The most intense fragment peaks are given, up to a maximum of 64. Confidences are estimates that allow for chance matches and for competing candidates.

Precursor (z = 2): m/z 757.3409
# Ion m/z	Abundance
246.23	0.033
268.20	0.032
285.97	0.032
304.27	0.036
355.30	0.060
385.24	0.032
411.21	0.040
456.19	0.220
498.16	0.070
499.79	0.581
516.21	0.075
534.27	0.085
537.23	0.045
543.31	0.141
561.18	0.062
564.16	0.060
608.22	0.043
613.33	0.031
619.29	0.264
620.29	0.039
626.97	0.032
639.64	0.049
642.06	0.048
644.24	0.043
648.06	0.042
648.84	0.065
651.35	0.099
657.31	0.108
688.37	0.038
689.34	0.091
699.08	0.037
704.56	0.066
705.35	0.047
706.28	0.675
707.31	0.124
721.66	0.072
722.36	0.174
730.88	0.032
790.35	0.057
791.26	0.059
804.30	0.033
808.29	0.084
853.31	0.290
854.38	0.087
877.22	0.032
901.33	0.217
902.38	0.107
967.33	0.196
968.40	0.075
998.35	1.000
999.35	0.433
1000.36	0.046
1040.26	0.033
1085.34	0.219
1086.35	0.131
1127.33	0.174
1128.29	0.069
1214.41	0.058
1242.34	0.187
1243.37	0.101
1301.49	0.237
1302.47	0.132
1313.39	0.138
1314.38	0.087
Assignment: SLADC(+57.02)NFSYTSSR(+6.02), probability 0.99
Modified residues: carbamidomethylation on C5 and a heavy SILAC label on R13; Formula: C56[13C]6H94N18O24S; Monoisotopic mass: 1512.6610 Da; Share of listed intensity explained: 41%; Bonds covered: 9 of 12; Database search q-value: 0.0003; Stretches of unproven order: S1-L2, T10-S11, S12-R13
Matched peaks:
* 706.28 = y6+
* 853.31 = y7+
* 619.29 = y5+
* 456.19 = y4+
* 967.33 = y8+
* 1242.34 = y10+
* 1127.33 = y9+
* 1313.39 = y11+
* 707.31 = y6+ isotope
* 657.31 = y11++
* 1243.37 = y10+ isotope
* 689.34 = y6-NH3+
* 1314.38 = y11+ isotope
* 854.38 = y7+ isotope
* 808.29 = b7+
* 968.40 = y8+ isotope
* 1128.29 = y9+ isotope
* 564.16 = y9++
* 791.26 = b7-NH3+
* 790.35 = b7-H2O+
* 644.24 = b6-NH3+
* 620.29 = y5+ isotope
* 688.37 = y6-H2O+
* 1040.26 = b9-H2O+
* 877.22 = b8-H2O+
* 268.20 = y2+

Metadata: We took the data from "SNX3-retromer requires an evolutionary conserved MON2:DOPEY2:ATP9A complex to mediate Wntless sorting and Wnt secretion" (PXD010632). Organism(s): Homo sapiens. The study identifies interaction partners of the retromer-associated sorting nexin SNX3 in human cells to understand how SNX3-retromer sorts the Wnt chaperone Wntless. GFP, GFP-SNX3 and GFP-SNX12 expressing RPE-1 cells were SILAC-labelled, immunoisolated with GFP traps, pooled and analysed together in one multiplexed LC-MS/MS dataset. Sample details: strain: RPE-1; material: cell lysate; extract: GFP nanotrap immunoprecipitation; silac channels: GFP (light), GFP-SNX3 (medium), GFP-SNX12 (heavy). Digestion: trypsin. MS instrument: LTQ Orbitrap Velos | fragmentation: CID. Expect fragment mass errors of up to 0.5 m/z.